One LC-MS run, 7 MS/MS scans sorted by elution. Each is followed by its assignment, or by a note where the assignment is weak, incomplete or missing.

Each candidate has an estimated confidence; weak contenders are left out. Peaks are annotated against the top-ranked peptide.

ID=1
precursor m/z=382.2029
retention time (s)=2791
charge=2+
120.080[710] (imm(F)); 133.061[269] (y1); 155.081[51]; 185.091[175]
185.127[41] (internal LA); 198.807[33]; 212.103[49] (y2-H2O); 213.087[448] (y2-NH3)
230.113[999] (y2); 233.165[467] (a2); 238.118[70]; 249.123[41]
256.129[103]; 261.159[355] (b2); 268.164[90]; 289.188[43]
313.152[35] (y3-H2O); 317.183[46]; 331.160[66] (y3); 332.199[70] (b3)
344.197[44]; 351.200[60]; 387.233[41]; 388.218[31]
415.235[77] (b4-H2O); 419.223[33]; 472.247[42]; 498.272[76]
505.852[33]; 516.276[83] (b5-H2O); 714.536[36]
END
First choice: FLATTPN
Certainty: 98%
Precursor error: +0.1 ppm; Neutral mass: 762.391 Da

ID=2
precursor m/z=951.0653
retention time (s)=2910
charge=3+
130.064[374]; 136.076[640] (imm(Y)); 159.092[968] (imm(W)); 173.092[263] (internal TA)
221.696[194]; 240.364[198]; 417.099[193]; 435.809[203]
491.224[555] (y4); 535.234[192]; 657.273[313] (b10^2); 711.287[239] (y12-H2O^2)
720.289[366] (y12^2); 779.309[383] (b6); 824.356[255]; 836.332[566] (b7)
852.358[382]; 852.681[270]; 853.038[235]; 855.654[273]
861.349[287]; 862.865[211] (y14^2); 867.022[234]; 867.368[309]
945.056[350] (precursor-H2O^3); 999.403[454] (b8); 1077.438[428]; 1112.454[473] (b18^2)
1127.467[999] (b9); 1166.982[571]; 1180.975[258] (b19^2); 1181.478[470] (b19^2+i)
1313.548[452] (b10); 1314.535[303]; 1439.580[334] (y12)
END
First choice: DRSPC[+57.0215]YGYQWVSEEHEEAHHTAY
Certainty: 90%
Precursor error: +0.4 ppm; Neutral mass: 2850.174 Da

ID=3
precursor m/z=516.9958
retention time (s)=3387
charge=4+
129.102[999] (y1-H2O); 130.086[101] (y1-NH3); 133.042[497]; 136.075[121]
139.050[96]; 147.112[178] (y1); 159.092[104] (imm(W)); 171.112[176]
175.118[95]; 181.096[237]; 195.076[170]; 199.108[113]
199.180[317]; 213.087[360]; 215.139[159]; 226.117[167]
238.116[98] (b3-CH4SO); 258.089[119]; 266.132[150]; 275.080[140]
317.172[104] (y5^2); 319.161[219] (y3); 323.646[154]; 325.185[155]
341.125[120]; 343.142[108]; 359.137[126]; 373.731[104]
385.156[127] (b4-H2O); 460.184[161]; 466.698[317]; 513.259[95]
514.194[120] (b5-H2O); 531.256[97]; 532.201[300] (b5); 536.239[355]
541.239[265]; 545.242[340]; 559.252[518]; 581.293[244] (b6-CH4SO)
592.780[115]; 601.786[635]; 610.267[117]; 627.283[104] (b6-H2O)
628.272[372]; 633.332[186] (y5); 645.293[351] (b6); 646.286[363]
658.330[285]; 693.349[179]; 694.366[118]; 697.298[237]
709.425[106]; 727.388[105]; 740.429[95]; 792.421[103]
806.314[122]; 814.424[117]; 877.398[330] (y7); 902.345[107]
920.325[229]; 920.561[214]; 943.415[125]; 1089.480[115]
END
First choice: M[+15.9949]GPTELLIEM[+57.0215]EDWKGDK
Certainty: 20%
Not ruled out: M[+15.9949]GPTELLIE[+57.0215]MEDWKGDK [10%]
Neutral mass: 2063.954 Da

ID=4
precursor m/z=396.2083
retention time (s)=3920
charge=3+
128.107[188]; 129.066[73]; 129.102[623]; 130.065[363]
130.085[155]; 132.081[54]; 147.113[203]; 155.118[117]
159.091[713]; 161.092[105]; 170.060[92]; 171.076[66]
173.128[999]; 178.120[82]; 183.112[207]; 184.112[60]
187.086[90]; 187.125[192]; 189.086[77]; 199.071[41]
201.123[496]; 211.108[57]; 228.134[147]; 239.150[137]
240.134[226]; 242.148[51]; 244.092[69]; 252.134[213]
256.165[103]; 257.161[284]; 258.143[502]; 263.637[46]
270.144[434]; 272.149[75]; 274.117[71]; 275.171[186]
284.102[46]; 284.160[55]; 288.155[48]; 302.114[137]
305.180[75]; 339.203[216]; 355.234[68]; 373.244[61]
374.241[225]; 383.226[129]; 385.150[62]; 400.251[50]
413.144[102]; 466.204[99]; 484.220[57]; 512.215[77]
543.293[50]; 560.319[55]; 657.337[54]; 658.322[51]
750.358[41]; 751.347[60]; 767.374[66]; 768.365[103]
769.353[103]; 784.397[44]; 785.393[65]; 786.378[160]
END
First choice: unidentified
Neutral mass: 1185.603 Da

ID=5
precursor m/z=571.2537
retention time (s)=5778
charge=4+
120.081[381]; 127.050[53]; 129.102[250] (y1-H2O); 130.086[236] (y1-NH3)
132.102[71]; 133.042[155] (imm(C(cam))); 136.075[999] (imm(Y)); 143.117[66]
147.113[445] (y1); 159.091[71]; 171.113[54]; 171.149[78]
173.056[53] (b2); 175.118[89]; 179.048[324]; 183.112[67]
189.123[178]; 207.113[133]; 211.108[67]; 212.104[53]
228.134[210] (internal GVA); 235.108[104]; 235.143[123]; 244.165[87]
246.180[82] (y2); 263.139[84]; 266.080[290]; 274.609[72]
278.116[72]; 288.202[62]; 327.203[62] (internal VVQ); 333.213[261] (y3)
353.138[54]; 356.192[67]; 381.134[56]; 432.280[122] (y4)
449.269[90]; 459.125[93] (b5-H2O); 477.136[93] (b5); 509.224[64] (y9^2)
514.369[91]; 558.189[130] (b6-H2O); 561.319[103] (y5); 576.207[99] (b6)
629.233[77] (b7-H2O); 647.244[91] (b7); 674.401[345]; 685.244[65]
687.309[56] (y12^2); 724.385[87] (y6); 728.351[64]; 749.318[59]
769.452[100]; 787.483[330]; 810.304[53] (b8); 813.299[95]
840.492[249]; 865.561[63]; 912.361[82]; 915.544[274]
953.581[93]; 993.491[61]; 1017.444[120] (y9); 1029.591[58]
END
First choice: DGSC[+57.0215]GVAYVVQEPGDYEVSVK + an aluminium ion in place of three protons (+23.958 Da) (site open)
Certainty: 90%
Neutral mass: 2280.986 Da

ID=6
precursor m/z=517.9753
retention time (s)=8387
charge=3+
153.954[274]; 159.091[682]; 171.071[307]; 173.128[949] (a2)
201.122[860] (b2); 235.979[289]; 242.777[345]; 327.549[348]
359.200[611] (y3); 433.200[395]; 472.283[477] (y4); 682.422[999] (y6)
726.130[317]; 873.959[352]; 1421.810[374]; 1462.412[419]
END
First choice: SLLLDLSQPLLPSR
Certainty: 90%
Precursor error: +0.6 ppm; Neutral mass: 1550.904 Da

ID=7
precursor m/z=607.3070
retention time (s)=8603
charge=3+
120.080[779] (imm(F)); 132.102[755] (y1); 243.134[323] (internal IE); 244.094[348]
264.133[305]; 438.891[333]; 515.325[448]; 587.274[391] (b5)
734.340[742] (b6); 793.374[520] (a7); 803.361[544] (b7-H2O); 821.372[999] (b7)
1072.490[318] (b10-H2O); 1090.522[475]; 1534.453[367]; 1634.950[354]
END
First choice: DRDVTFSPATIENELI
Certainty: 90%
Precursor error: -0.4 ppm; Neutral mass: 1818.899 Da

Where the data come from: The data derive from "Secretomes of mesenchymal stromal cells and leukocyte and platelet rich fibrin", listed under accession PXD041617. The sample comes from Homo sapiens. The study compares the secreted proteome of human bone marrow mesenchymal stromal cells with that of leukocyte- and platelet-rich fibrin, an established growth-factor therapy, in the context of wound healing and regeneration. Conditioned media from three donors per group were analysed by label-free quantitative proteomics, with an additional pooled sample per group. Conditioned media (48 h supplement-free culture or L-PRF), 3 kDa ultrafiltration, BCA assay, 10 µg protein trypsin digested; 0.5 µg peptides on Ultimate 3000 nano-LC with Orbitrap Exploris 480, label-free quantitation. Sample details: material: L-PRF conditioned medium; extract: conditioned medium, 3 kDa ultrafiltration. The proteins underwent trypsin digestion. Fragmentation: HCD.